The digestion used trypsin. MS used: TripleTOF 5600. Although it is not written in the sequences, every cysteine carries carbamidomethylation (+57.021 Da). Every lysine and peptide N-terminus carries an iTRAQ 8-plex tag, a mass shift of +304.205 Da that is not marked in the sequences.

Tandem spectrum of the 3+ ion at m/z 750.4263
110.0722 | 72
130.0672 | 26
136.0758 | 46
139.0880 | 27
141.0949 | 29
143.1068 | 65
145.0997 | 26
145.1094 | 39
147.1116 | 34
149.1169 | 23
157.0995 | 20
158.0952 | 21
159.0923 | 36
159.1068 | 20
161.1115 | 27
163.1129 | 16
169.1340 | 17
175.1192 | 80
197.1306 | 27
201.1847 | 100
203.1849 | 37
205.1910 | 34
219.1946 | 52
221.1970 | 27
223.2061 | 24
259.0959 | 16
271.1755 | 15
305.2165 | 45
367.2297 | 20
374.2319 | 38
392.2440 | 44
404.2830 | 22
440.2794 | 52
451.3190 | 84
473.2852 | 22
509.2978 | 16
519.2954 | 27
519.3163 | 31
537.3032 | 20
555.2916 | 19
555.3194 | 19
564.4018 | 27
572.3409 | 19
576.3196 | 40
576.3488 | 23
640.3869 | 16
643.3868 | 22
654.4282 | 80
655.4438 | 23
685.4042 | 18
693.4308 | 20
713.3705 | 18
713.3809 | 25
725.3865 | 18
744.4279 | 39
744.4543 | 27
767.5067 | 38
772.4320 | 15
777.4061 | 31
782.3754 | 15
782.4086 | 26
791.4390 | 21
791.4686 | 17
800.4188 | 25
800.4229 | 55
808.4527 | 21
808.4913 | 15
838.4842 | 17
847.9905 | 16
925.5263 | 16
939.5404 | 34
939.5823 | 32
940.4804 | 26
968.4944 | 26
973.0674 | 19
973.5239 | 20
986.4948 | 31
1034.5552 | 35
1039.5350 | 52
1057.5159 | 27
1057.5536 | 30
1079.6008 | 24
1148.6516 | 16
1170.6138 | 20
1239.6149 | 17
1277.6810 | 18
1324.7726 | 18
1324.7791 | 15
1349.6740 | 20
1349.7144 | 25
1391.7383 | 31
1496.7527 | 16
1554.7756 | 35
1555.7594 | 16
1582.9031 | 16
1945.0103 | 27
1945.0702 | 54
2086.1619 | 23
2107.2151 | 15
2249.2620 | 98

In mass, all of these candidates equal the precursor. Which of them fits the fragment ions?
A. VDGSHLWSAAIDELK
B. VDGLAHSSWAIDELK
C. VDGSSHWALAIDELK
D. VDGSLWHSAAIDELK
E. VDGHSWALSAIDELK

(E)
Matched b and y ions per candidate: 6 for A, 5 for B, 5 for C, 5 for D and 10 for E.

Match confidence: 90%
Peaks accounted for:
| m/z | ion |
|---|---|
| 451.3190 | y1 |
| 564.4018 | y2 |
| 404.2830 | b1 |
| 519.3163 | b2 |
| 576.3196 | b3 |
| 713.3809 | b4 |
| 800.4188 | b5 |
| 986.4948 | b6 |
| 1057.5536 | b7 |
| 1170.6138 | b8 |
| 791.4390 | y4-NH3 |
| 782.4086 | b5-H2O |
| 968.4944 | b6-H2O |
| 1039.5350 | b7-H2O |
| 744.4279 | parent-H2O^3 |
| 110.0722 | imm. H |
| 159.0923 | imm. W |